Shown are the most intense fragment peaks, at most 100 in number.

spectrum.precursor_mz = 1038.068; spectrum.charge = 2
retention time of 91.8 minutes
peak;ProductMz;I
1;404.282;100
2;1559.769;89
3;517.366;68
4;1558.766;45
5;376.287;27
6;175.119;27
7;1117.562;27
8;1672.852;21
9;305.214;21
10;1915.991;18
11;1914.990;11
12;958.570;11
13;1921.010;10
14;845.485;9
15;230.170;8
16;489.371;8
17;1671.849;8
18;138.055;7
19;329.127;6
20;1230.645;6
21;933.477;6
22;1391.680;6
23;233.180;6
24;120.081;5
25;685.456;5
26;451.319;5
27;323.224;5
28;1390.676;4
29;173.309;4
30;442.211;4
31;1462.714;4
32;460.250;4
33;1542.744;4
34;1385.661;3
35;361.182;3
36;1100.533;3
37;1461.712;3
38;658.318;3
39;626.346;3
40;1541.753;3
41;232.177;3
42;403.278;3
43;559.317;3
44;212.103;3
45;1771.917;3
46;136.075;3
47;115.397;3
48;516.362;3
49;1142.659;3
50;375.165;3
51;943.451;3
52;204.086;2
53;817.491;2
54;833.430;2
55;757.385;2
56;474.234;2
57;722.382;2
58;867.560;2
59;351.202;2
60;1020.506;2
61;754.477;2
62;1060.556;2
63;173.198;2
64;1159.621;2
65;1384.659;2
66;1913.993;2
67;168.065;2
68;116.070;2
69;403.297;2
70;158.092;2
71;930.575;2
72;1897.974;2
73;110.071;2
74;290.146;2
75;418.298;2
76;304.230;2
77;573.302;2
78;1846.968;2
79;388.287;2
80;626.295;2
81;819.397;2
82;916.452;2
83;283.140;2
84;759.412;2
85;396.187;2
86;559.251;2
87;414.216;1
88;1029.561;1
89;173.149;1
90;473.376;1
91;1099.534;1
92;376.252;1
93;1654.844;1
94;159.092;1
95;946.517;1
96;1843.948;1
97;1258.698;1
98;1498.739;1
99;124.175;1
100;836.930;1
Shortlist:
1. [TMTpro]-VIPAC[Carbamidomethyl]LPSPNYVVADR | very strong
Modifications: a TMTpro tag on the N-terminus and carbamidomethylation on C5; Molecular formula: C87[13C]7H152N22[15N]2O26S; Theoretical neutral mass: 2074.1206 Da; Cleavages seen: 14 of 15; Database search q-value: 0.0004; Protein match: Plasminogen (PLG, P00747); Position in protein: 681-696; Protein's organism: Homo sapiens
Fragment assignments:
175.119 → y1 +R
290.146 → y2 +D
361.182 → y3 +A
460.250 → y4 +V
559.317 → y5 +V
722.382 → y6 +Y
933.477 → y8 +PN
1020.506 → y9 +S
1117.562 → y10 +P
1230.645 → y11 +L
1390.676 → y12 +C[Carbamidomethyl]
1461.712 → y13 +A
1558.766 → y14 +P
1671.849 → y15 +I
404.282 → b1 +[TMTpro]-V
517.366 → b2 +I
685.456 → b4 +PA
845.485 → b5 +C[Carbamidomethyl]
958.570 → b6 +L
1142.659 → b8 +PS
158.092 → y1-NH3
819.397 → y7-NH3
916.452 → y8-NH3
1100.533 → y10-NH3
376.287 → a1
489.371 → a2
817.491 → a5
930.575 → a6
1029.561 → precursor-NH3++
212.103 → internal PN
329.127 → internal PAC[Carbamidomethyl]
375.165 → internal PNY
396.187 → internal PSPN
442.211 → internal IPAC[Carbamidomethyl]
474.234 → internal PNYV
559.251 → internal PSPNY
573.302 → internal PNYVV
626.295 → internal PAC[Carbamidomethyl]LPS
658.318 → internal PSPNYV
136.075 → immonium Y
305.214 → whole tag
1391.680 → y12 M+1
1462.714 → y13 M+1

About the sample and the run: The sample was prepared from Homo sapiens. For digestion, trypsin was used. The measurements used Orbitrap Exploris 480 as the mass spectrometer and HCD for fragmentation.